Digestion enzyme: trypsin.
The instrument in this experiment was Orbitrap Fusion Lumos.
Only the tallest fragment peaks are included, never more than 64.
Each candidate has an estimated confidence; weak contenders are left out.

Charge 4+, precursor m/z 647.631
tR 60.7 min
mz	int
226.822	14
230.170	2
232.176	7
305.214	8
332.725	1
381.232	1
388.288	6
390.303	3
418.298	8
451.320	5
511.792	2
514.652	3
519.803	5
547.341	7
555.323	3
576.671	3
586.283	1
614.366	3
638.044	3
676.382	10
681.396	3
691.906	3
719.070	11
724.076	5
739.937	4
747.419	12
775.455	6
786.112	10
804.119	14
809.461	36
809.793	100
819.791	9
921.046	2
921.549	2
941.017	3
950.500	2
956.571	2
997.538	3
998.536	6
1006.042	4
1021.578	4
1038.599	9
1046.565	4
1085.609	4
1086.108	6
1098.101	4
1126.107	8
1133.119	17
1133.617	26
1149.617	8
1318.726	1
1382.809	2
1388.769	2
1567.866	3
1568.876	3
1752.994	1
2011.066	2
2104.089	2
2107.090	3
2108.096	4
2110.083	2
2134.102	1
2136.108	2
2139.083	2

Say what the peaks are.
305.214	tag ion
332.725	y3^2+
381.232	y4-17^2+
390.303	a1
418.298	b1
451.320	y1
514.652	y8^3+
519.803	y6^2+
547.341	b2
555.323	y7^2+
576.671	y10^3+
614.366	y11^3+
638.044	y12^3+
676.382	b3
724.076	y14^3+
739.937	b8^2+
747.419	b4
775.455	b9^2+
921.046	y11^2+
921.549	y11^2+ 13C
956.571	y12^2+
1021.578	y6-17
1038.599	y6
1046.565	b7
1085.609	y14^2+
1086.108	y14^2+ 13C

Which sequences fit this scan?
(tmtpro)-IEEALGEK(tmtpro)APYNGRK(tmtpro)
Match confidence: 0.99

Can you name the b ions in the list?
b1, b2, b3, b4, b7, b8 and b9.

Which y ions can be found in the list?
y1, y3, y6, y7, y8, y10, y11, y12 and y14.